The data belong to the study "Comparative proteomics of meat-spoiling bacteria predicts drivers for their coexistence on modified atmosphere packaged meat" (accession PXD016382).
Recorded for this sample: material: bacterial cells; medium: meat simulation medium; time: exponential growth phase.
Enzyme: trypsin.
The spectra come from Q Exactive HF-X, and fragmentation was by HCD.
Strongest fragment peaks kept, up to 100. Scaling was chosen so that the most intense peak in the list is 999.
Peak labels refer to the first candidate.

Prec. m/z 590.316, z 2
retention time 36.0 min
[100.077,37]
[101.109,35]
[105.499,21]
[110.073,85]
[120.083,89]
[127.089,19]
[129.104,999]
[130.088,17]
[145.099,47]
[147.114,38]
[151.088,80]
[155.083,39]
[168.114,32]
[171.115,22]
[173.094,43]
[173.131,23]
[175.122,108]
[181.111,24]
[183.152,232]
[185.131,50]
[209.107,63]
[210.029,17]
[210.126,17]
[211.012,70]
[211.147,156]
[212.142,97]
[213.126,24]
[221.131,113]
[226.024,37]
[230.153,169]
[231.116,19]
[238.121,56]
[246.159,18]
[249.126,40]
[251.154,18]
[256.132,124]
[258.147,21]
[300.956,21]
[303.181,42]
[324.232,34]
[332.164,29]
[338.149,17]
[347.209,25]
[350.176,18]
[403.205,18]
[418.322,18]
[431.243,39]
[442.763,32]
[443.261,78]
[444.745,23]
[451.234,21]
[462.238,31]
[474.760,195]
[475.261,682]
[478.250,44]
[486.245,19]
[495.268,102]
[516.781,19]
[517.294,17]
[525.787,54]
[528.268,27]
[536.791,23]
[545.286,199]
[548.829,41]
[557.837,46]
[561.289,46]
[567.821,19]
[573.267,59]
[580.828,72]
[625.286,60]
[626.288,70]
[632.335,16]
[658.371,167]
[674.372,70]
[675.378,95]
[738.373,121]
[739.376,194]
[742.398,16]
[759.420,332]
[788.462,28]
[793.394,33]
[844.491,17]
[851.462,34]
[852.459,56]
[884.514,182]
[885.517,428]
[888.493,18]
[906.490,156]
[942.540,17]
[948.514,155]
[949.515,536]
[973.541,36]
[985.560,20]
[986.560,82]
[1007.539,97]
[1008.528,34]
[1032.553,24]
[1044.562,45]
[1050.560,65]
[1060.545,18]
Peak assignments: 120.08 immonium F, 145.10 a2+, 155.08 b2-H2O+, 173.09 b2+, 175.12 y1+, 256.13 b3-H2O+, 303.18 y2+, 403.21 b4-H2O+, 431.24 y3+, 444.75 y7-H2O++, 495.27 y8-H2O++, 545.29 y4+, 658.37 y5+, 742.40 y6-NH3+, 759.42 y6+, 906.49 y7+, 1007.54 y8+
Ranked matches:
  ATTFTINQQR 99%
Modified residues: none | Elemental formula: C50H82N16O17 | Share of listed intensity explained: 19% | Cleavages seen: 8 of 9 | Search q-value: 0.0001 | Residues the ladder does not order: A1-T2
Likely co-fragmented peptide: KTPIIM[Oxidation]MTAR, 2+, precursor 589.33. Ions: 230.15 b2+, 246.16 y2+, 347.21 y3+, 478.25 y4+, 625.29 y5+, 738.37 y6+, 851.46 y7+, 948.51 y8+